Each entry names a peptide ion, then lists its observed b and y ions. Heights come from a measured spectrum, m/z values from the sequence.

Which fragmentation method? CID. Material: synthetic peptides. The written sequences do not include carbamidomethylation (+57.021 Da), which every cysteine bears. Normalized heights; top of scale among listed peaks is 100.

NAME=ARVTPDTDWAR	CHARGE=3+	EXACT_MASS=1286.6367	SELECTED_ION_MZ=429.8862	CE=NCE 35
| m/z (Th) | intensity | label |
| ----- | ----- | ----- |
| 114.5764 | 1 | b2++ |
| 164.1106 | 1 | b3++ |
| 175.1190 | 27 | y1 |
| 214.6344 | 9 | b4++ |
| 216.6213 | 28 | y3++ |
| 228.1455 | 10 | b2 |
| 246.1561 | 56 | y2 |
| 263.1608 | 6 | b5++ |
| 274.1348 | 15 | y4++ |
| 320.6743 | 24 | b6++ |
| 324.6586 | 47 | y5++ |
| 327.2139 | 9 | b3 |
| 371.1981 | 100 | b7++ |
| 382.1721 | 2 | y6++ |
| 428.2616 | 30 | b4 |
| 432.2354 | 29 | y3 |
| 481.2223 | 5 | y8++ |
| 521.7513 | 51 | b9++ |
| 525.3143 | 2 | b5 |
| 547.2623 | 62 | y4 |
| 557.2698 | 15 | b10++ |
| 608.8071 | 1 | y10++ |
| 640.3413 | 39 | b6 |
| 648.3100 | 31 | y5 |
| 741.3890 | 11 | b7 |
| 763.3369 | 4 | y6 |
| 856.4159 | 9 | b8 |
| 860.3897 | 1 | y7 |

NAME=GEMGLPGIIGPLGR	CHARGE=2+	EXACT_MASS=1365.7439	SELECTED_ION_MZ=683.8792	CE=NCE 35
| m/z (Th) | intensity | label |
| ----- | ----- | ----- |
| 232.1404 | 1 | y2 |
| 318.1118 | 3 | b3 |
| 345.2245 | 1 | y3 |
| 363.2371 | 1 | y7++ |
| 375.1333 | 1 | b4 |
| 440.2742 | 5 | y9++ |
| 442.2773 | 6 | y4 |
| 488.2173 | 33 | b5 |
| 496.8162 | 1 | y10++ |
| 499.2987 | 16 | y5 |
| 525.3269 | 1 | y11++ |
| 585.2701 | 1 | b6 |
| 590.8472 | 7 | y12++ |
| 612.3828 | 12 | y6 |
| 642.2916 | 1 | b7 |
| 655.3685 | 1 | y13++ |
| 725.4669 | 1 | y7 |
| 755.3756 | 10 | b8 |
| 782.4883 | 2 | y8 |
| 868.4597 | 14 | b9 |
| 879.5411 | 100 | y9 |
| 925.4811 | 4 | b10 |
| 992.6251 | 1 | y10 |
| 1049.6466 | 3 | y11 |
| 1135.6180 | 1 | b12 |
| 1180.6871 | 1 | y12 |
| 1192.6394 | 1 | b13 |

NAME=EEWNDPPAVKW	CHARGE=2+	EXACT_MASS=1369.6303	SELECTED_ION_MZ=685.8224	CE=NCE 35
| m/z (Th) | intensity | label |
| ----- | ----- | ----- |
| 205.0972 | 3 | y1 |
| 259.0925 | 2 | b2 |
| 333.1921 | 58 | y2 |
| 349.2052 | 1 | y6++ |
| 432.2605 | 13 | y3 |
| 445.1718 | 2 | b3 |
| 503.2976 | 4 | y4 |
| 556.7798 | 17 | y9++ |
| 559.2147 | 3 | b4 |
| 583.7775 | 6 | b10++ |
| 600.3504 | 9 | y5 |
| 621.3011 | 3 | y10++ |
| 674.2416 | 27 | b5 |
| 697.4032 | 100 | y6 |
| 771.2944 | 1 | b6 |
| 812.4301 | 13 | y7 |
| 868.3472 | 1 | b7 |
| 926.4730 | 9 | y8 |
| 939.3843 | 8 | b8 |
| 1038.4528 | 39 | b9 |
| 1112.5524 | 7 | y9 |
| 1166.5476 | 5 | b10 |
| 1241.5950 | 1 | y10 |

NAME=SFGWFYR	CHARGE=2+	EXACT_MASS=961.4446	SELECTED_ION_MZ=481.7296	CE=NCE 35
| m/z (Th) | intensity | label |
| ----- | ----- | ----- |
| 175.1190 | 3 | y1 |
| 235.1077 | 26 | b2 |
| 292.1292 | 6 | b3 |
| 336.1686 | 1 | y4++ |
| 338.1823 | 6 | y2 |
| 364.6794 | 2 | y5++ |
| 438.2136 | 4 | y6++ |
| 478.2085 | 1 | b4 |
| 485.2507 | 3 | y3 |
| 625.2769 | 3 | b5 |
| 671.3300 | 10 | y4 |
| 728.3515 | 100 | y5 |
| 788.3402 | 2 | b6 |
| 875.4199 | 1 | y6 |

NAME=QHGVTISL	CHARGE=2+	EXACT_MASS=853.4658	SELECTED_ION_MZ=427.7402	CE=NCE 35
| m/z (Th) | intensity | label |
| ----- | ----- | ----- |
| 132.1019 | 15 | y1 |
| 219.1339 | 77 | y2 |
| 262.1348 | 1 | b5++ |
| 266.1248 | 1 | b2 |
| 318.6768 | 1 | b6++ |
| 323.1462 | 1 | b3 |
| 332.2180 | 7 | y3 |
| 362.1928 | 80 | b7++ |
| 422.2146 | 2 | b4 |
| 433.2657 | 2 | y4 |
| 523.2623 | 7 | b5 |
| 532.3341 | 1 | y5 |
| 589.3555 | 1 | y6 |
| 636.3464 | 100 | b6 |
| 723.3784 | 45 | b7 |
| 726.4145 | 1 | y7 |

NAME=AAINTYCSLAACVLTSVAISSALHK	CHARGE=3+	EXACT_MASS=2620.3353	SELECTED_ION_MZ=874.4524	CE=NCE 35
| m/z (Th) | intensity | label |
| ----- | ----- | ----- |
| 256.1656 | 2 | b3 |
| 284.1717 | 1 | y2 |
| 321.6821 | 2 | y6++ |
| 370.2085 | 5 | b4 |
| 378.2242 | 2 | y7++ |
| 397.2558 | 5 | y3 |
| 413.7427 | 3 | y8++ |
| 463.2769 | 2 | y9++ |
| 468.2929 | 5 | y4 |
| 471.2562 | 12 | b5 |
| 506.7929 | 5 | y10++ |
| 555.3250 | 9 | y5 |
| 557.3168 | 8 | y11++ |
| 613.8588 | 13 | y12++ |
| 634.3195 | 21 | b6 |
| 642.3569 | 18 | y6 |
| 663.3930 | 32 | y13++ |
| 755.4410 | 30 | y7 |
| 778.9269 | 88 | y15++ |
| 794.3502 | 14 | b7 |
| 814.4454 | 100 | y16++ |
| 881.3822 | 5 | b8 |
| 925.5466 | 15 | y9 |
| 1012.5786 | 14 | y10 |
| 1065.5034 | 14 | b10 |
| 1113.6262 | 16 | y11 |
| 1136.5405 | 16 | b11 |
| 1226.7103 | 12 | y12 |
| 1238.1222 | 5 | b24++ |
| 1275.6564 | 1 | y24++ |
| 1296.5712 | 6 | b12 |
| 1325.7787 | 1 | y13 |
| 1395.6395 | 3 | b13 |
| 1485.8093 | 1 | y14 |
| 1508.7236 | 3 | b14 |
| 1627.8835 | 1 | y16 |
| 1827.9998 | 1 | y18 |

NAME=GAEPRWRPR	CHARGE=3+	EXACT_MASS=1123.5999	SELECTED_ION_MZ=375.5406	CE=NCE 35
| m/z (Th) | intensity | label |
| ----- | ----- | ----- |
| 129.0659 | 32 | b2 |
| 136.5895 | 3 | y2++ |
| 175.1190 | 23 | y1 |
| 258.1085 | 6 | b3 |
| 272.1717 | 28 | y2 |
| 307.6797 | 33 | y4++ |
| 349.1745 | 9 | b6++ |
| 355.1612 | 13 | b4 |
| 385.7303 | 6 | y5++ |
| 427.2250 | 21 | b7++ |
| 428.2728 | 14 | y3 |
| 434.2567 | 100 | y6++ |
| 475.7514 | 20 | b8++ |
| 498.7780 | 37 | y7++ |
| 511.2623 | 14 | b5 |
| 534.2965 | 11 | y8++ |
| 614.3521 | 3 | y4 |
| 697.3416 | 1 | b6 |
| 770.4532 | 1 | y5 |
| 853.4427 | 1 | b7 |
| 950.4955 | 1 | b8 |

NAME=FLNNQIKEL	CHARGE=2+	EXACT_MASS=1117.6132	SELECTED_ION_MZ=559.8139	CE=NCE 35
| m/z (Th) | intensity | label |
| ----- | ----- | ----- |
| 251.6654 | 1 | y4++ |
| 261.1445 | 17 | y2 |
| 261.1598 | 17 | b2 |
| 375.2027 | 5 | b3 |
| 389.2395 | 30 | y3 |
| 486.2797 | 20 | y8++ |
| 489.2456 | 5 | b4 |
| 494.2665 | 100 | b8++ |
| 502.3235 | 15 | y4 |
| 617.3042 | 8 | b5 |
| 630.3821 | 3 | y5 |
| 730.3882 | 25 | b6 |
| 744.4250 | 9 | y6 |
| 858.4680 | 45 | y7 |
| 858.4832 | 45 | b7 |
| 971.5520 | 17 | y8 |
| 987.5258 | 15 | b8 |

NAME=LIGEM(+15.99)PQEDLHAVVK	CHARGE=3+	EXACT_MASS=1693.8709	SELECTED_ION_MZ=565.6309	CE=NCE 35
| m/z (Th) | intensity | label |
| ----- | ----- | ----- |
| 173.1284 | 1 | y3++ |
| 227.1754 | 6 | b2 |
| 246.1812 | 1 | y2 |
| 277.1765 | 1 | y5++ |
| 284.1969 | 1 | b3 |
| 333.7185 | 2 | y6++ |
| 345.2496 | 1 | y3 |
| 391.2320 | 1 | y7++ |
| 413.2395 | 1 | b4 |
| 416.2867 | 1 | y4 |
| 455.7533 | 1 | y8++ |
| 519.7825 | 1 | y9++ |
| 553.3456 | 2 | y5 |
| 560.2748 | 1 | b5 |
| 641.8267 | 3 | y11++ |
| 666.4297 | 1 | y6 |
| 675.8215 | 1 | b12++ |
| 706.3480 | 1 | y12++ |
| 725.3558 | 3 | b13++ |
| 734.8586 | 100 | y13++ |
| 774.8900 | 1 | b14++ |
| 781.4567 | 1 | y7 |
| 785.3862 | 1 | b7 |
| 791.4007 | 6 | y14++ |
| 910.4993 | 1 | y8 |
| 914.4288 | 1 | b8 |
| 1029.4557 | 1 | b9 |
| 1038.5579 | 1 | y9 |
| 1135.6106 | 1 | y10 |
| 1142.5398 | 1 | b10 |
| 1279.5988 | 1 | b11 |